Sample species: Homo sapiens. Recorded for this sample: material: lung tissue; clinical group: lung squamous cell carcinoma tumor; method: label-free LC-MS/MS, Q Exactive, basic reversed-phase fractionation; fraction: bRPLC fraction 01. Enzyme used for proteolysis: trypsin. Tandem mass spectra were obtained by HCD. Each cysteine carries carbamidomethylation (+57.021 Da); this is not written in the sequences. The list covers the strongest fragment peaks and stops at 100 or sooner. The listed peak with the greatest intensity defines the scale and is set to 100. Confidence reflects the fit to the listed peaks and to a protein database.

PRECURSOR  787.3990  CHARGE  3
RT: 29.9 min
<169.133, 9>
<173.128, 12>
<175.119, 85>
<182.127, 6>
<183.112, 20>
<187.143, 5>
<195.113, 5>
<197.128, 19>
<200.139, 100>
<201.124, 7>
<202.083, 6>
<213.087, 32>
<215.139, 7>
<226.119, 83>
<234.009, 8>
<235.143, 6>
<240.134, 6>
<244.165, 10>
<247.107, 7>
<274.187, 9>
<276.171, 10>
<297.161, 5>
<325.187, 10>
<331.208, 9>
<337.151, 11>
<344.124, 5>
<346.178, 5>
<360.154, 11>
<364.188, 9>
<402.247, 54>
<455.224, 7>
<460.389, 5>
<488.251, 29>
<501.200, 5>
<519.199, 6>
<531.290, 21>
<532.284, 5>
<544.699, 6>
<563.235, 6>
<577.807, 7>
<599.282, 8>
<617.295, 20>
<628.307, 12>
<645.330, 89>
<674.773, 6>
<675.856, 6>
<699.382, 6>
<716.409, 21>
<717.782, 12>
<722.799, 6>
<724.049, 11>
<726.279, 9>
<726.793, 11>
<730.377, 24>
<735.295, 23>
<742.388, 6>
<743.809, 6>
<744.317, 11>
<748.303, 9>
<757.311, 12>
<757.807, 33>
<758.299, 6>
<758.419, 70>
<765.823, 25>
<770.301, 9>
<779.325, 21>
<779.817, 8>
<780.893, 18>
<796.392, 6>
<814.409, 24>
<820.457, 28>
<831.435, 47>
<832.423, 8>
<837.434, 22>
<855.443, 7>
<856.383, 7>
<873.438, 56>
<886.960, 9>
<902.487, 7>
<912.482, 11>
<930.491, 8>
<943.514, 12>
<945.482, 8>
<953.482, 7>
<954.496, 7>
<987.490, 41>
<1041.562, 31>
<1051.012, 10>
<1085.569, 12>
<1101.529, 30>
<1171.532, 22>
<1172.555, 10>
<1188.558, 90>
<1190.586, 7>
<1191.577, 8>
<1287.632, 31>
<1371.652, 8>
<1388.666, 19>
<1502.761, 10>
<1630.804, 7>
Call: (carb)-AKPDFKELTVSNNDINEAGVR - 99%
Formula: C100H162N30O36; Calculated mass: 2359.1768 Da; Precursor error: -0.7 ppm; Protein: Ribonuclease inhibitor (RNH1, P13489); Position in protein: 168-188; Organism: Homo sapiens; Order not shown by the fragments: A1-D4, F5-K6, E7-L8
Fragment annotation: 175.119 = y1, 274.187 = y2, 331.208 = y3, 402.247 = y4, 531.290 = y5, 645.330 = y6, 758.419 = y7, 873.438 = y8, 987.490 = y9, 1101.529 = y10, 1188.558 = y11, 1287.632 = y12, 1388.666 = y13, 1630.804 = y15, 953.482 = y17++, 455.224 = b4, 730.377 = b6, 628.307 = y6-NH3, 855.443 = y8-H2O, 1171.532 = y11-NH3, 1371.652 = y13-NH3, 742.388 = y14-H2O++, 1051.012 = y19-NH3++, 226.119 = b2-NH3, 954.496 = b8-H2O, 577.807 = b10-H2O++, 173.128 = int TV-CO, 183.112 = int TV-H2O, 187.143 = int LT-CO, 197.128 = int LT-H2O, 201.124 = int TV, 202.083 = int SN, 213.087 = int PD, 215.139 = int LT, 276.171 = int FK, 360.154 = int PDF, 488.251 = int KPDF, 617.295 = int PDFKE